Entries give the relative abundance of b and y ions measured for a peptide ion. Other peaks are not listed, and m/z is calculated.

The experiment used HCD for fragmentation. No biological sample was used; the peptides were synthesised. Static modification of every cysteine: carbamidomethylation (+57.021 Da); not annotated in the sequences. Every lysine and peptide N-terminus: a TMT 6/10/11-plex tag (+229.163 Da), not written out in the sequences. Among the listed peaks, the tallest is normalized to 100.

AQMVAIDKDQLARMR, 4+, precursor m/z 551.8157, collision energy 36
{387.7238, 100} (y6 2+)
{560.3064, 63} (b3)
{715.9075, 59} (b9 2+)
{429.2659, 52} (b2)
{416.2466, 44} (y8 3+)
{659.3748, 33} (b4)
{175.1190, 26} (y1)
{773.4402, 26} (y11 2+)
{730.4119, 22} (b5)
{677.3812, 15} (b14 3+)
{681.3797, 15} (y9 2+)
{301.2073, 11} (b1)
{623.8662, 11} (y8 2+)
{633.7010, 11} (b13 3+)
{635.3517, 11} (y14 3+)
{737.9217, 11} (y10 2+)
{774.4403, 11} (y6)
{958.5229, 11} (b7)
{445.2373, 7} (y7 2+)
{515.9626, 7} (y11 3+)
{533.2977, 7} (y4)
{548.9854, 7} (y12 3+)
{822.9745, 7} (y12 2+)
{306.1594, 4} (y2)
{492.2836, 4} (y10 3+)
{658.3940, 4} (b8 2+)
{779.9368, 4} (b10 2+)
{843.4960, 4} (b6)
{888.4947, 4} (y13 2+)

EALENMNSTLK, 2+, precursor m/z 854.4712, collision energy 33
{376.2757, 100} (y1)
{359.2128, 83} (b1)
{430.2499, 81} (b2)
{672.3766, 63} (b4)
{543.3340, 62} (b3)
{786.4195, 48} (b5)
{791.4824, 46} (y5)
{1036.5658, 39} (y7)
{1165.6084, 37} (y8)
{917.4600, 35} (b6)
{1349.7296, 35} (y10)
{489.3598, 33} (y2)
{677.4395, 29} (y4)
{590.4075, 28} (y3)
{922.5229, 23} (y6)
{1031.5029, 23} (b7)
{1219.5826, 18} (b9)
{1278.6925, 18} (y9)
{1332.6666, 18} (b10)
{1118.5349, 13} (b8)

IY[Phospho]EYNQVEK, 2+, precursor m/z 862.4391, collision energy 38
{376.2757, 100} (y1)
{505.3183, 58} (y2)
{343.2543, 56} (b1)
{604.3867, 36} (y3)
{715.3265, 34} (b3)
{992.4328, 30} (b5)
{878.3898, 26} (b4)
{1120.4913, 25} (b6)
{586.2839, 24} (b2)
{732.4453, 24} (y4)
{846.4882, 22} (y5)
{1009.5516, 22} (y6)
{1219.5598, 16} (b7)
{1348.6024, 14} (b8)
{1381.6238, 11} (y8)
{1138.5941, 8} (y7)

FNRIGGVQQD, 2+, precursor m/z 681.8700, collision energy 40
{551.3220, 100} (b8 2+)
{377.2386, 81} (b1)
{437.7585, 79} (b6 2+)
{874.5096, 50} (b6)
{134.0448, 45} (y1)
{491.2816, 40} (b2)
{615.3513, 40} (b9 2+)
{973.5781, 38} (b7)
{986.5014, 36} (y9)
{262.1034, 31} (y2)
{487.2927, 31} (b7 2+)
{1101.6366, 29} (b8)
{647.3827, 21} (b3)
{817.4882, 19} (b5)
{390.1619, 17} (y3)
{409.2477, 12} (b5 2+)

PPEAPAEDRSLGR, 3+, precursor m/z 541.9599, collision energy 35
{352.1959, 100} (y6 2+)
{536.2807, 85} (y10 2+)
{294.6824, 80} (y5 2+)
{624.3555, 80} (b4)
{553.3184, 69} (b3)
{649.3284, 56} (y12 2+)
{725.3804, 34} (b12 2+)
{175.1190, 28} (y1)
{921.4879, 26} (b7)
{432.2565, 25} (y4)
{1036.5149, 20} (b8)
{500.7621, 14} (y9 2+)
{588.3576, 14} (y5)
{792.4453, 12} (b6)
{596.8116, 9} (b9 2+)
{1297.6495, 9} (y12)
{327.2230, 8} (b1)
{640.3276, 7} (b10 2+)
{1000.5170, 7} (y9)
{232.1404, 6} (y2)
{345.2245, 6} (y3)
{600.8020, 5} (y11 2+)
{703.3846, 5} (y6)
{1279.6479, 5} (b10)
{696.8697, 4} (b11 2+)
{1071.5542, 3} (y10)
{416.7172, 2} (y7 2+)
{452.2358, 2} (y8 2+)
{721.4082, 1} (b5)
{1200.5967, 1} (y11)

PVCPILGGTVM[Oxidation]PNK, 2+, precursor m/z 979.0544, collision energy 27
{586.3220, 100} (b3)
{587.3714, 91} (y3)
{426.2914, 59} (b2)
{909.5429, 46} (b6)
{796.4589, 37} (b5)
{1371.7867, 31} (y11)
{1048.5658, 30} (y8)
{376.2757, 27} (y1)
{734.4068, 21} (y4)
{966.5644, 16} (b7)
{1223.7019, 16} (b10)
{1370.7373, 13} (b11)
{1161.6499, 12} (y9)
{991.5444, 9} (y7)
{934.5229, 8} (y6)
{1124.6335, 8} (b9)
{833.4752, 6} (y5)
{683.3748, 5} (b4)
{1023.5859, 5} (b8)
{1531.8174, 5} (y12)
{766.4124, 4} (y12 2+)
{1630.8857, 3} (y13)